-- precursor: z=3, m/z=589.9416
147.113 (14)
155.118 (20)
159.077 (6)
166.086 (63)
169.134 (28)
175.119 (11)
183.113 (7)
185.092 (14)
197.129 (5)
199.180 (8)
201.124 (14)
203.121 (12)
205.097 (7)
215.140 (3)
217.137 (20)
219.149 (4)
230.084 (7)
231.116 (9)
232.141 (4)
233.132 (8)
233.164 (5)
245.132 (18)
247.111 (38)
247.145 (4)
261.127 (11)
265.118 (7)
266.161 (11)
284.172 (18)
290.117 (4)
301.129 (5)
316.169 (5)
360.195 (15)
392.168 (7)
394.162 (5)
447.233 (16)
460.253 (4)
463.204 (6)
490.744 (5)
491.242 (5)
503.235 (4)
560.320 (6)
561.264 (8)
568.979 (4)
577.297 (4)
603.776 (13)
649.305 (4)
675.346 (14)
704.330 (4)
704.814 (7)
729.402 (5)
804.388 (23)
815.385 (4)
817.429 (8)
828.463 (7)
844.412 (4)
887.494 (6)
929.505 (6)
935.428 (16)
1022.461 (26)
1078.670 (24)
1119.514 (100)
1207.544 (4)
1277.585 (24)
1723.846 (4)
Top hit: VM(ox)LMASPSMEDLYHK, secure
Elemental formula: C76H122N18O24S3
Mass error: -0.7 ppm
Share of listed intensity explained: 59%
Backbone bonds with an ion: 13 of 14
Source protein: Cell division cycle and apoptosis regulator protein 1 (Ccar1, Q8CH18)
Organism: Mus musculus
Measured neutral mass: 1766.803 Da
Ion assignments: y9 = 1119.51; b2 = 247.11; y8 = 1022.46; y11 = 1277.59; y6 = 804.39; int. LM-CO = 217.14; y2 = 284.17; int. LM = 245.13; y3 = 447.23; y7 = 935.43; b3 = 360.20; int. SP = 185.09; y1 = 147.11; y5 = 675.35; y10 2+ = 603.78; y2-H2O = 266.16; int. M(ox)L = 261.13; int. M(ox)L-CO = 233.13; int. M(ox)LM = 392.17; b2-CH4SO = 183.11; y12 2+ = 704.81; int. M(ox)LMA = 463.20; int. AS = 159.08; y4 = 560.32; int. LMA = 316.17; int. YH = 301.13; b8-H2O = 815.39; b6 = 649.31; int. MAS = 290.12

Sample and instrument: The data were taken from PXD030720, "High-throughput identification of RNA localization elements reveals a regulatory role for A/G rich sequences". The biological material was derived from Mus musculus. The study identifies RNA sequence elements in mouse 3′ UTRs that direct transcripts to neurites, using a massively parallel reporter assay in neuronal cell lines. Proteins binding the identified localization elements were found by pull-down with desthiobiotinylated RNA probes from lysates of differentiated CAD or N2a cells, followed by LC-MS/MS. Desthiobiotinylated in vitro transcribed RNA probes on streptavidin beads incubated with differentiated CAD or N2a cell lysate; eluates TCA-precipitated, microwave-assisted trypsin digestion; nanoAcquity UPLC with Q Exactive, HCD; MaxQuant label-free. Sample details: material: RNA pull-down eluate from differentiated neuronal cell lysate; extract: desthiobiotinylated RNA affinity purification. Digestion enzyme: trypsin. These spectra were measured on Q Exactive HF. Fragments with a clear isotope pattern were recalculated as singly charged ions.